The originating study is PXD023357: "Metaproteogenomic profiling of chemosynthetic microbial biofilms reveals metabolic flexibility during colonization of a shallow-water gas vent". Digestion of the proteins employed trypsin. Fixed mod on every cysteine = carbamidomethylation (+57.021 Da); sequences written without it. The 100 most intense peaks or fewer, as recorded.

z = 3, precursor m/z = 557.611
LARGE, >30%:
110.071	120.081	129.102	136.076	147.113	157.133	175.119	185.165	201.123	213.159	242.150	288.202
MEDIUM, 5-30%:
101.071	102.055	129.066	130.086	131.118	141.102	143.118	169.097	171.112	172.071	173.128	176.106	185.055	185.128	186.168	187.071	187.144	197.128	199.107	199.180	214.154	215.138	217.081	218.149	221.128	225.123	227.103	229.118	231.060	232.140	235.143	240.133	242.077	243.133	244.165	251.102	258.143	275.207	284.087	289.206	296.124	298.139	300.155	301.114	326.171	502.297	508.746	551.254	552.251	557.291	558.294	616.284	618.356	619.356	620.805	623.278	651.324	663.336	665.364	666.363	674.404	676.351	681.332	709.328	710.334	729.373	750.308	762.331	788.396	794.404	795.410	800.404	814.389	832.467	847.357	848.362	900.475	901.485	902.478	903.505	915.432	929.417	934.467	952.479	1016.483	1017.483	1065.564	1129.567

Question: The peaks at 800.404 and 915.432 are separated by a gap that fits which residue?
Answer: Observed difference: 115.028. Matching residue: aspartate (D). Residue mass: 115.027.

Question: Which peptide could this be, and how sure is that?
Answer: NGELQITDALM[Oxidation]NHAK (99%)

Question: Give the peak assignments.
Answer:
y1	147.11
y2	218.15
y5	616.28
y6	729.37
y7	800.40
y8	915.43
y9	1016.48
y9 2+	508.75
y10	1129.57
b2	172.07
b3	301.11
y1-H2O	129.10
y1-NH3	130.09
y2-NH3	201.12
y9-CH4SO	952.48
y10-CH4SO	1065.56
y11-NH3 2+	620.81
b3-NH3	284.09
imm Q	101.07
imm E	102.06
imm H	110.07
y9 13C	1017.48